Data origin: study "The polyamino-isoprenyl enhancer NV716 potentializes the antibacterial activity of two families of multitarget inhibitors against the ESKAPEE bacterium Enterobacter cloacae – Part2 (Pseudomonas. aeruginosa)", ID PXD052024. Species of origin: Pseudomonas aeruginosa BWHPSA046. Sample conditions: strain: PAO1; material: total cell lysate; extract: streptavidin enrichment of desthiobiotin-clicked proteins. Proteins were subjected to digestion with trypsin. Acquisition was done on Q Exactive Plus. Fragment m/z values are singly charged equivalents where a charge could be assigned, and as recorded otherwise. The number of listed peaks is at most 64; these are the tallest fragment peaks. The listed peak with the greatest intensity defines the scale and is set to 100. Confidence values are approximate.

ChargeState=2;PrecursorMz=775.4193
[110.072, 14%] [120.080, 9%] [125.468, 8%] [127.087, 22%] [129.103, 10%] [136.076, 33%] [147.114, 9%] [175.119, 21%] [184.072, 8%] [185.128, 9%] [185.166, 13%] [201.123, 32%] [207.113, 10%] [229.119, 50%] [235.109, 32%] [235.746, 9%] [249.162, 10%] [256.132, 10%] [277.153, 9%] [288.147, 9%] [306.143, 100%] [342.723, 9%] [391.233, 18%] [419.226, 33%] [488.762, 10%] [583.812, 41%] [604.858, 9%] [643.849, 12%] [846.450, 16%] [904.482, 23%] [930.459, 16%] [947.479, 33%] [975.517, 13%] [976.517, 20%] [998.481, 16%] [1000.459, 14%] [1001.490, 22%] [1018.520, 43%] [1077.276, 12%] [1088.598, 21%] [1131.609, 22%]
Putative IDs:
  AYALLATSADK[Carbamyl]GAVR (confidence 0.80)
Measured neutral mass: 1548.824 Da
Interpreted peaks:
mz,ion
136.076,immonium Y
175.119,y1
185.128,internal AL
207.113,a2
235.109,b2
306.143,b3
391.233,a4
419.226,b4
846.450,y8
930.459,y9-NH3
947.479,y9
1001.490,y10-NH3
1018.520,y10
1131.609,y11